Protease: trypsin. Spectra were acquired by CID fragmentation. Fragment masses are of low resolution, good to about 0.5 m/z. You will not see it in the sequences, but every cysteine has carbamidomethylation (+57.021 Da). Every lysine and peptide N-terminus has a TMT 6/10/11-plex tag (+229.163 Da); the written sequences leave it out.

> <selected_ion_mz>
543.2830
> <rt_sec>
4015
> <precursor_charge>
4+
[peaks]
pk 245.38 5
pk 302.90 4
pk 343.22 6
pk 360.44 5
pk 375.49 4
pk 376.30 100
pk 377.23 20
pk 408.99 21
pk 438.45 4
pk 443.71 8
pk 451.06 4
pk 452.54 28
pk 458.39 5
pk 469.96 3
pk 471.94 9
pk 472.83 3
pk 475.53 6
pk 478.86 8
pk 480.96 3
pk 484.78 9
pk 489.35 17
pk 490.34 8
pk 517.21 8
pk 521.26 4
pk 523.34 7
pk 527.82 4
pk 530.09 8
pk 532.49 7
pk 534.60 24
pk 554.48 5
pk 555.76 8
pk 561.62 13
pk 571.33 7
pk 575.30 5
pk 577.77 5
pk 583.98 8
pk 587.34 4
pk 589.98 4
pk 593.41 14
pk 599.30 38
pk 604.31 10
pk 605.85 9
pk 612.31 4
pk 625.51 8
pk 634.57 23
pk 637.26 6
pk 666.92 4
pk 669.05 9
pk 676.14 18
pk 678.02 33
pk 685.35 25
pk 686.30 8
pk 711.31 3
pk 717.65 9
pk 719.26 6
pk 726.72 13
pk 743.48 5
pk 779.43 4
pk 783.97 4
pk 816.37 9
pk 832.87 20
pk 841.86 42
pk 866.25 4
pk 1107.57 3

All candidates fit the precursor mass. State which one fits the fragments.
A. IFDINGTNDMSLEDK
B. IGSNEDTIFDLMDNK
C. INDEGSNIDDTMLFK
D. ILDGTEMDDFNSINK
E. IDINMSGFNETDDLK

E, peptide IDINMSGFNETDDLK. Matching the b and y ions to the spectrum gives 5 for A, 5 for B, 4 for C, 5 for D and 19 for E.

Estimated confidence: 99%
Peak assignments: 376.30 y1 | 841.86 b13(2+) | 678.02 y10(2+) | 685.35 b4 | 634.57 y9(2+) | 832.87 b13-H2O(2+) or b13-NH3(2+) | 377.23 y1+i | 676.14 b10(2+) | 489.35 y2 | 726.72 b11(2+) | 604.31 y3 | 605.85 y8(2+) | 816.37 b5 | 471.94 b7-H2O(2+) | 625.51 y9-H2O(2+) | 686.30 b4+i | 571.33 b3 | 343.22 b1 | 743.48 y11(2+) | 783.97 b12(2+) | 587.34 y3-NH3 | 1107.57 b8